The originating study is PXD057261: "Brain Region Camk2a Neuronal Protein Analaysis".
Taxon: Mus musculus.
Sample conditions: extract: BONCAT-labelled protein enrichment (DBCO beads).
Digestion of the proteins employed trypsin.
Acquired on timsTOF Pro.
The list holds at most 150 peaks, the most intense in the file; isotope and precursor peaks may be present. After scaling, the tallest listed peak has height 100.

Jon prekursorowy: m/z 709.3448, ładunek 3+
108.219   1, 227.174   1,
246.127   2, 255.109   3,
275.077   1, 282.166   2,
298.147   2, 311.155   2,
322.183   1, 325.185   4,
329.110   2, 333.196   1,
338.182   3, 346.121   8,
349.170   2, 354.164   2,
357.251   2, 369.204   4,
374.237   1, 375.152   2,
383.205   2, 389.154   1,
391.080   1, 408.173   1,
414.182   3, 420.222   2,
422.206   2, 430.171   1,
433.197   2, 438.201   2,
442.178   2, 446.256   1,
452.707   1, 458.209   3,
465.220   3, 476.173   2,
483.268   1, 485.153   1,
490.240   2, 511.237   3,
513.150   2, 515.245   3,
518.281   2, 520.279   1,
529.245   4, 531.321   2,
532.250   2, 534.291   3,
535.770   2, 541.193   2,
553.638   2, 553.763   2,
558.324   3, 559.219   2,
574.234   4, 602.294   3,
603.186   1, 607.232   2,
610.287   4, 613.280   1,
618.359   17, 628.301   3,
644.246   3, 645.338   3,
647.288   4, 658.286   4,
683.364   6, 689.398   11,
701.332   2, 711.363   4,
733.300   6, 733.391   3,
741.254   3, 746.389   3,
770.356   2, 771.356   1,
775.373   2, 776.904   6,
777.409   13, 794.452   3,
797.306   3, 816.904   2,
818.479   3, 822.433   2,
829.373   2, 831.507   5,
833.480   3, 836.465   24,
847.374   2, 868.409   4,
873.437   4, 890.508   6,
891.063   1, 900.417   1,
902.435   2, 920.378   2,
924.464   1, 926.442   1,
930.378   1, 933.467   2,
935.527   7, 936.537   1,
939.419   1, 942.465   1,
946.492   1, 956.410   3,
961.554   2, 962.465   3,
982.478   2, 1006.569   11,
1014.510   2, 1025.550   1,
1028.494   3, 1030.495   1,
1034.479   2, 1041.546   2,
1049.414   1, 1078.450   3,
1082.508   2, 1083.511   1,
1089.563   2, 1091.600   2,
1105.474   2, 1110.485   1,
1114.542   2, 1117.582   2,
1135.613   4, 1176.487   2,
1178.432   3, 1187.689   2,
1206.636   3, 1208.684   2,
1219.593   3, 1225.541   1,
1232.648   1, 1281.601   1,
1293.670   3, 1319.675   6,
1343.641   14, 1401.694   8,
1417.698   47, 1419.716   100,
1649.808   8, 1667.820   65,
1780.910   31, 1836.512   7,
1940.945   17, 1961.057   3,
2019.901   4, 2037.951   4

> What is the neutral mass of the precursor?
2125.013 Da, obtained as 3 × (m/z − 1.00728).

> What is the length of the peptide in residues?
It has 20 residues.

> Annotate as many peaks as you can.
531.321 = y4, 618.359 = y5 +S, 689.398 = y6 +A, 836.465 = y7 +F, 935.527 = y8 +V, 1006.569 = y9 +A, 1135.613 = y10 +E, 1206.636 = y11 +A, 1293.670 = y12 +S, 733.391 = y14^2 +TA, 776.904 = y15^2 +S, 1667.820 = y16 +D, 1780.910 = y17 +I, 1940.945 = y18 +C[+57.0215], 346.121 = b3 +ANC[+57.0215], 574.234 = b5 +ID, 920.378 = b9, 1117.582 = y10-H2O, 1649.808 = y16-H2O, 962.465 = y18-NH3^2, 2037.951 = y19-NH3, 442.178 = b4-NH3, 644.246 = b6-NH3, 375.152 = int DSTA, 936.537 = y8 isotope

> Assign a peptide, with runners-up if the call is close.
1. ANC[+57.0215]IDSTASAEAVFASEVRK, 0.99

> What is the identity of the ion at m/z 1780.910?
The peak at m/z 1780.910 comes from y17, that is, the last 17 residues (IDSTASAEAVFASEVRK), charge 1+.

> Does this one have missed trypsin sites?
Yes; the enzyme missed 1, after R19.